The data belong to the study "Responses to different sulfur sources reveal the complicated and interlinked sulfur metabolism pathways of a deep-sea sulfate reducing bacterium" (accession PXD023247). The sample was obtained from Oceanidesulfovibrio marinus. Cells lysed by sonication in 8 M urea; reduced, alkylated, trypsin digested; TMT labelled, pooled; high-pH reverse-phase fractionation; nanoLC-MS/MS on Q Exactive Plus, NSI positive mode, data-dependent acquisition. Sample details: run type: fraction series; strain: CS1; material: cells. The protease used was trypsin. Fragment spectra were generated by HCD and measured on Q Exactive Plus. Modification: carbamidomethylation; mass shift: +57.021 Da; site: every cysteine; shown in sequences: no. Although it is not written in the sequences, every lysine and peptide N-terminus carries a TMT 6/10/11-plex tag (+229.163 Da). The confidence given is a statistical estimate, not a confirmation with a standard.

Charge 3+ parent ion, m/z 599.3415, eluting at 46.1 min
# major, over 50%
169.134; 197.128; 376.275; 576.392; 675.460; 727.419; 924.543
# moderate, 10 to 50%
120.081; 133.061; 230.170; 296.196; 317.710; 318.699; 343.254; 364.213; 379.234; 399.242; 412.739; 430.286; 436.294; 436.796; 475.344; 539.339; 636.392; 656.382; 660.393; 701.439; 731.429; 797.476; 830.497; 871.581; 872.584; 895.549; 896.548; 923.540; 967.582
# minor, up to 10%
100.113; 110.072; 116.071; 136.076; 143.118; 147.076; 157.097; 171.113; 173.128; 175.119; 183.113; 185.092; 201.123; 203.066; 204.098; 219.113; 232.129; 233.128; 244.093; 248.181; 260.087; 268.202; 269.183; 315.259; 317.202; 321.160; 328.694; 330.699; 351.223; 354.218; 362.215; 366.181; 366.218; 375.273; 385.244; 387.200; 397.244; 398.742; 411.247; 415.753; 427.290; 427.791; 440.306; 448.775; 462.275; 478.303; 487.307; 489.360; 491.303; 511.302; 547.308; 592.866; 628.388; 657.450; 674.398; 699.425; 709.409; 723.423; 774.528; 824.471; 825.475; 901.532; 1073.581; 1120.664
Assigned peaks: 376.275 y1 | 539.339 y2 | 636.392 y3 | 318.699 y3++ | 723.423 y4 | 362.215 y4++ | 547.308 b2 | 660.393 b3 | 731.429 b4 | 830.497 b5 | 901.532 b6 | 1073.581 b8 | 136.076 imm. Y | 230.170 tag ion
Assignment: W(diox)VLAVAGDSPYK - highly likely
Formula: C78[13C]8H132N16[15N]2O23
Precursor error: +5.8 ppm
Matched intensity: 19%
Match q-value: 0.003